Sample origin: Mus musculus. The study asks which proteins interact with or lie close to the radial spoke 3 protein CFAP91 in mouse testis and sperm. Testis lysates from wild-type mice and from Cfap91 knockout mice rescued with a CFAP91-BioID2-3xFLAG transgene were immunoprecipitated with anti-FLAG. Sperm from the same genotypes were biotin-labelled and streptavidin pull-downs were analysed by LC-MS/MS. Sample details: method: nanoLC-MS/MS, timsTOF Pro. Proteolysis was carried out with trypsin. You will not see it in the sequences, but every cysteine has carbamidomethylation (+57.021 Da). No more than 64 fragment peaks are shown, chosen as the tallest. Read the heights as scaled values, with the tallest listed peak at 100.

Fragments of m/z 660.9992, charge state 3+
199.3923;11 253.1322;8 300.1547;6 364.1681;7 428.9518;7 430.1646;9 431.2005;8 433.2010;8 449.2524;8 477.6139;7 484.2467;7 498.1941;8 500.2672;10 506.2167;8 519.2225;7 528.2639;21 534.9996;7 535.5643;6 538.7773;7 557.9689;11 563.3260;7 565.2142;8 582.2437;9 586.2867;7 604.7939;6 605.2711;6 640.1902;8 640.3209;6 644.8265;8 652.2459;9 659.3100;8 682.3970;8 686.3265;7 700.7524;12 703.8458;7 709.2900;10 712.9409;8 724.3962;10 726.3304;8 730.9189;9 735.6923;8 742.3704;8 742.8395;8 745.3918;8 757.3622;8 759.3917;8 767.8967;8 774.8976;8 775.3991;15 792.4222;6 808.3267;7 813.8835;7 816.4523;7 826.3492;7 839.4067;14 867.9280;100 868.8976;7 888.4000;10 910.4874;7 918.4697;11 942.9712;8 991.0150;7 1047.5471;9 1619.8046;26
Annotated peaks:
ion	m/z
y6	724.3962
y8	910.4874
y9	1047.5471
y13++	774.8976
y14	1619.8046
y15++	867.9280
b4	433.2010
y11-H2O++	644.8265
int. DAI	300.1547
y13++ M+1	775.3991
Rank 1: FVDAIEVCHSVLTEHPK (very likely, 90%)
Formula: C88H137N23O27S; Calculated mass: 1979.9775 Da; Matched intensity: 30%; Backbone bonds with an ion: 6 of 16; Protein: Tetratricopeptide repeat protein 21A (Ttc21a, Q8C0S4); Precursor neutral mass: 1979.976 Da; Residues the ladder does not order: F1-V2, I5-C8, S10-V11, L12-K17